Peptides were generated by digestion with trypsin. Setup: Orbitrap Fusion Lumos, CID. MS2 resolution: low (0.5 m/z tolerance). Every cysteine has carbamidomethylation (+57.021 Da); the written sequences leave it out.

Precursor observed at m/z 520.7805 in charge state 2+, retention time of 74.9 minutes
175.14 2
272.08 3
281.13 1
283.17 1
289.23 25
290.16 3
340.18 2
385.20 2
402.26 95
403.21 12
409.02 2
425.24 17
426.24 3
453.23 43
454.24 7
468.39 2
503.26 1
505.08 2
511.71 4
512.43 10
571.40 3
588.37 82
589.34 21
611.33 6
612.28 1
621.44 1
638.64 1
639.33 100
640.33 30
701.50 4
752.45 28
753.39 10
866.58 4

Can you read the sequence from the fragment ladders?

Precursor at m/z 520.7805 and 2+, hence neutral mass 1039.546 Da.

y series | from C-terminus | start H2O + H+ (19.018):
y1 175.14: +156.12 = R
y2 289.23: +114.09 = N
y3 402.26: +113.03 = L/I
y4 588.37: +186.11 = W
y5 701.50: +113.13 = L/I
From the last y ion to the intact peptide (MH+): 339.05 = a stretch that the mass alone does not identify

In the b series, reading runs from the N-terminus and begins at a proton (1.007):
b ion 340.18: +339.17 = a stretch that the mass alone does not identify
b ion 453.23: +113.05 = L/I
b ion 639.33: +186.10 = W
b ion 752.45: +113.12 = L/I
b ion 866.58: +114.13 = N
Gap from the last b ion to MH+ - H2O: 155.96 = R

That gives <gap 339.17>LWLNR; these steps do not settle the rest. L = Leu or Ile.

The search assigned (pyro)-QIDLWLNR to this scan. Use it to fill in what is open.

The gap of 339.17 is (pyro)-QID, calculated 339.143.
Its calculated mass is 1039.545 Da, and the precursor gives 1039.546.

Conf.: confident
Assigned peaks: 175.14 is y1 +R; 289.23 is y2 +N; 402.26 is y3 +L; 588.37 is y4 +W; 701.50 is y5 +L; 340.18 is b3 +(pyro)-QID; 453.23 is b4 +L; 639.33 is b5 +W; 752.45 is b6 +L; 866.58 is b7 +N; 272.08 is y2-NH3; 385.20 is y3-NH3; 571.40 is y4-NH3; 425.24 is a4; 611.33 is a5; 511.71 is prec-H2O++; 403.21 is y3 isotope; 454.24 is b4 isotope; 589.34 is y4 isotope; 640.33 is b5 isotope; 753.39 is b6 isotope